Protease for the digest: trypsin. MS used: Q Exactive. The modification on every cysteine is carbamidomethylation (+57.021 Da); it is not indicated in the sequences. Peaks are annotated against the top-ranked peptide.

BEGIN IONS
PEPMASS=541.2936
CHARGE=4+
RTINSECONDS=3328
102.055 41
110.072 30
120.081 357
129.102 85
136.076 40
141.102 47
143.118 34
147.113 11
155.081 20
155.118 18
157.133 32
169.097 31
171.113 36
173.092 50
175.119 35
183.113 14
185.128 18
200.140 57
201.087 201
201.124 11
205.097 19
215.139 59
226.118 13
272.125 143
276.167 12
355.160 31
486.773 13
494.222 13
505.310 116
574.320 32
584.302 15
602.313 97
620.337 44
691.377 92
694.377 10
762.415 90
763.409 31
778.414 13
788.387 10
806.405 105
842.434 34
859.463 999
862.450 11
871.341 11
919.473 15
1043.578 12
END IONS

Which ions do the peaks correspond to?
175.119 y1, 276.167 y2, 505.310 y4, 620.337 y5, 691.377 y6, 762.415 y7, 859.463 y8, 486.773 y9^2, 1043.578 y10, 200.140 b2, 602.313 b6, 806.405 b8, 842.434 y8-17, 183.113 b2-17, 584.302 b6-18, 788.387 b8-18, 763.409 b16-17^2, 574.320 a6, 778.414 a8, 141.102 int(PA-28), 143.118 int(GL-28), 157.133 int(LA-28), 169.097 int(PA), 171.113 int(GL), 173.092 int(AE-28), 185.128 int(LA), 201.087 int(AE), 201.124 int(SL), 205.097 int(FG), 272.125 int(AEA), 355.160 int(PAAD), 102.055 E immonium, 120.081 F immonium

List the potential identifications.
{"KASDSLFGLAEALPAADKTTR": "confident"}

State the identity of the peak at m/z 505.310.
The signal at m/z 505.310 is annotated y4: the last 4 residues (KTTR), charge 1+.